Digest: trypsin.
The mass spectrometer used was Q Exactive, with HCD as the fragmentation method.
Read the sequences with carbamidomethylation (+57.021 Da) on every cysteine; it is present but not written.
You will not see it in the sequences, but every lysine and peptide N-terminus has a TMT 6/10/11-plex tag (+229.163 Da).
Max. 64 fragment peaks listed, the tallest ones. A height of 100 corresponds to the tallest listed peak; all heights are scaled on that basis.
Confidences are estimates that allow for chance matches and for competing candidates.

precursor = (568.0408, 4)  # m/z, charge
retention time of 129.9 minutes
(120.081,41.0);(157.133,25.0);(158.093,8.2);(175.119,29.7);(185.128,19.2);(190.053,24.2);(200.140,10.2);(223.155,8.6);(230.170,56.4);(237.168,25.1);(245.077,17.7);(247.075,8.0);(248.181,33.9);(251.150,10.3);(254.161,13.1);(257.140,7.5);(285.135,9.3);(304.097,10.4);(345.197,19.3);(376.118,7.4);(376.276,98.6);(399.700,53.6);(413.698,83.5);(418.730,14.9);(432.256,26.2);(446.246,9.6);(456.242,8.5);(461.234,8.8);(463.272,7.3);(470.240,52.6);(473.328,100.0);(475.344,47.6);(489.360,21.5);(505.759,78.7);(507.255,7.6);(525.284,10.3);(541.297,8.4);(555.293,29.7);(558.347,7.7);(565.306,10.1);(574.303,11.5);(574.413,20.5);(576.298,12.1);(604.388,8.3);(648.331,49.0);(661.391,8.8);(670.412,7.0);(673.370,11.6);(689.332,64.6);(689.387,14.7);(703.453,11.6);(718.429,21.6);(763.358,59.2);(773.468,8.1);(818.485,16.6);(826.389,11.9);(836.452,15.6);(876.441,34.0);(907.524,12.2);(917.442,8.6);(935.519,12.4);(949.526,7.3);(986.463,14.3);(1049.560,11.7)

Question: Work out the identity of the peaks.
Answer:
y1+ +R: 175.119
y4+ +ASV: 432.256
y6+ +SE: 648.331
y7+ +D: 763.358
y8+ +L: 876.441
y9++ +H: 507.255
b1+ +D: 345.197
b2+ +T: 446.246
b3+ +Q: 574.303
b4+ +D: 689.332
b5+ +H: 826.389
b5++: 413.698
b6++ +L: 470.240
b7++ +A: 505.759
b8++ +V: 555.293
y1-NH3+: 158.093
b6-H2O++: 461.234
LA-CO internal: 157.133
LA internal: 185.128
HL-CO internal: 223.155
HL internal: 251.150
FH-CO internal: 257.140
FH internal: 285.135
immonium F: 120.081
intact tag: 230.170

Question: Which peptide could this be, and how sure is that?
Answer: DTQDHLAVFHLDSEASVR (99%)

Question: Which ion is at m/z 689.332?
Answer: m/z 689.332 is identified as b4+, representing the first 4 residues (DTQD), charge 1+.

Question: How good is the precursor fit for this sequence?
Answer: Calculation gives m/z 568.0407, hence an error of +0.1 ppm.